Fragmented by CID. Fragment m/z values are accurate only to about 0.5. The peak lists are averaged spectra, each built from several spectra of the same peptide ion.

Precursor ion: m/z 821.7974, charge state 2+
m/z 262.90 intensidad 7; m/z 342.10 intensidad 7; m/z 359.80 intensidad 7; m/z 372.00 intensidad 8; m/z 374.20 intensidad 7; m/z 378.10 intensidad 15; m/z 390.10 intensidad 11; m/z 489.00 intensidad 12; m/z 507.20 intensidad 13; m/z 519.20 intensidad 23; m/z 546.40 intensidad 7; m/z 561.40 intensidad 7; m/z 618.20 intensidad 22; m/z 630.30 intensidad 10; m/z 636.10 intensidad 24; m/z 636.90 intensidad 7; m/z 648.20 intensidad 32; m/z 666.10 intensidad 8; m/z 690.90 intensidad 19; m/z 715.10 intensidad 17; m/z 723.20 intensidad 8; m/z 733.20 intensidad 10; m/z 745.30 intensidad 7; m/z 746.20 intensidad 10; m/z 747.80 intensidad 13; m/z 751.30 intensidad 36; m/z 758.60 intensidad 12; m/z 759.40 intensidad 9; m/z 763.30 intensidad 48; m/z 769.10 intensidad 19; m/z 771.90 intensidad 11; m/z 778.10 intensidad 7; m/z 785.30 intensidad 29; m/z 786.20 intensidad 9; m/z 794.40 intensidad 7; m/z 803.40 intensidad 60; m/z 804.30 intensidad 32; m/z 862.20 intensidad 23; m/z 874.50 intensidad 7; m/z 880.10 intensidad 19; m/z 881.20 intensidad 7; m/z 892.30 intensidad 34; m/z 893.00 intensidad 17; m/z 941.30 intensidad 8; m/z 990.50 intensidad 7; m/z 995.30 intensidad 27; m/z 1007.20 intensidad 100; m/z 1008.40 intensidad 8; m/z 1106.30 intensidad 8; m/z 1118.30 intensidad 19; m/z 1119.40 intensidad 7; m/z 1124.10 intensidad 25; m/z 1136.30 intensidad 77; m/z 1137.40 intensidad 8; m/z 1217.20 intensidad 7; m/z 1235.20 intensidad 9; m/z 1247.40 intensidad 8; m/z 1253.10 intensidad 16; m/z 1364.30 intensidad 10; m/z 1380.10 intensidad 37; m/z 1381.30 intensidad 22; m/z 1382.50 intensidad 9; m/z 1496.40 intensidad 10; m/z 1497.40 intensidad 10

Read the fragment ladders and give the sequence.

The precursor ion at m/z 821.7974 carries charge 2+, so its neutral mass is 1641.580 Da.

y series, read from the C-terminus, beginning at water plus a proton (19.018):
y 390.10: +371.08 = residues not identified by this step
y 519.20: +129.10 = E
y 648.20: +129.00 = E
y 763.30: +115.10 = D
y 892.30: +129.00 = E
y 1007.20: +114.90 = D
y 1136.30: +129.10 = E
y 1380.10: +243.80 = possibly D + E, or F + P, or L/I + M, or M(+15.99) + P
How far from the last y ion to MH+? 262.49 = possibly D + F, or D + M(+15.99), or M + M, or V + Y

The b series goes from the N-terminus, and its starting value is a proton (1.007):
b2 262.90: +261.89 = possibly D + F, or D + M(+15.99), or M + M, or V + Y
b3 378.10: +115.20 = D
b4 507.20: +129.10 = E
b5 636.10: +128.90 = E
b6 751.30: +115.20 = D
b7 880.10: +128.80 = E
b8 995.30: +115.20 = D
b9 1124.10: +128.80 = E
b10 1253.10: +129.00 = E
b12 1496.40: +243.30 = possibly D + K/Q, or E + N, or G + W, or R + S
Last b ion to whole peptide (MH+, less water): 128.18 = K/Q

What the steps support is [261.89]DEEDEDEE[243.30](K/Q); they leave the rest open.

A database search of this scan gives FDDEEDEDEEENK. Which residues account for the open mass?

261.89: FD, 262.095 by calculation
243.30: EN, 243.086 by calculation
The whole peptide comes to 1641.580 Da, against 1641.580 measured.

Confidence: 99%
Peak identities: 1007.20 -> y8+, 1136.30 -> y9+, 763.30 -> y6+, 1380.10 -> y11+, 751.30 -> b6+, 892.30 -> y7+, 648.20 -> y5+, 995.30 -> b8+, 1124.10 -> b9+, 636.10 -> b5+, 519.20 -> y4+, 862.20 -> b7-H2O+, 618.20 -> b5-H2O+, 690.90 -> y11++, 1118.30 -> y9-H2O+, 880.10 -> b7+, 1253.10 -> b10+, 378.10 -> b3+, 507.20 -> b4+, 489.00 -> b4-H2O+, 390.10 -> y3+, 746.20 -> y6-NH3+, 1497.40 -> b12+ iso1, 1496.40 -> b12+, 733.20 -> b6-H2O+, 630.30 -> y5-H2O+, 1364.30 -> b11-H2O+, 1235.20 -> b10-H2O+, 723.20 -> a6+, 1137.40 -> y9+ iso1, 1106.30 -> b9-H2O+, 372.00 -> y3-H2O+, 1247.40 -> y10-H2O+, 262.90 -> b2+, 745.30 -> y6-H2O+, 881.20 -> b7+ iso1, 636.90 -> b5+ iso1